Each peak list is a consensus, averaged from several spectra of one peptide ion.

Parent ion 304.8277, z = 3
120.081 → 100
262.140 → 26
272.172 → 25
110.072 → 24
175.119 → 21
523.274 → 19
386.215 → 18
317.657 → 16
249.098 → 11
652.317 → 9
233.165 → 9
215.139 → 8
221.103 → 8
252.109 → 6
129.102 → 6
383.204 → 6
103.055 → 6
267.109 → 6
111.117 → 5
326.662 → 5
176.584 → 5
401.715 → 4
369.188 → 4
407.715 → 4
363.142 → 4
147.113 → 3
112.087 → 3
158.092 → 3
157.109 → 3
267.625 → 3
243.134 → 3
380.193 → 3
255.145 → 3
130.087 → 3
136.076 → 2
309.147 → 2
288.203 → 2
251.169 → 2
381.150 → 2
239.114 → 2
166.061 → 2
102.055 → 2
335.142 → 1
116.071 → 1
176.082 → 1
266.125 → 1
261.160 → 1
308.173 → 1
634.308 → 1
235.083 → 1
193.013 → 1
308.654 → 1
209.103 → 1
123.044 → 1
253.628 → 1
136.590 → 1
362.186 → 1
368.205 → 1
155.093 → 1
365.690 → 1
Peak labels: 175.12 is y1, 272.17 is y2, 136.59 is y2++, 386.22 is y3, 523.27 is y4, 262.14 is y4++, 652.32 is y5, 326.66 is y5++, 383.20 is y6++, 261.16 is b2, 157.11 is y1-H2O, 158.09 is y1-NH3, 255.15 is y2-NH3, 368.21 is y3-H2O, 369.19 is y3-NH3, 253.63 is y4-NH3++, 634.31 is y5-H2O, 317.66 is y5-H2O++, 233.17 is a2, 215.14 is internal-IE-CO, 239.11 is internal-EH-CO, 243.13 is internal-IE, 249.10 is internal-EH-H2O, 252.11 is internal-HN, 267.11 is internal-EH, 362.19 is internal-IEH-H2O, 363.14 is internal-EHN-H2O, 380.19 is internal-IEH, 381.15 is internal-EHN, 102.06 is E immonium, 110.07 is H immonium, 112.09 is R-NH3 immonium, 120.08 is F immonium
Candidates:
1. FIEHNPR 0.99
Mods: none
Explained intensity: 83%
Backbone bonds with an ion: 6 of 6
Species: Escherichia coli

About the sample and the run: The sample comes from Escherichia coli. MS2 fragmentation method: HCD.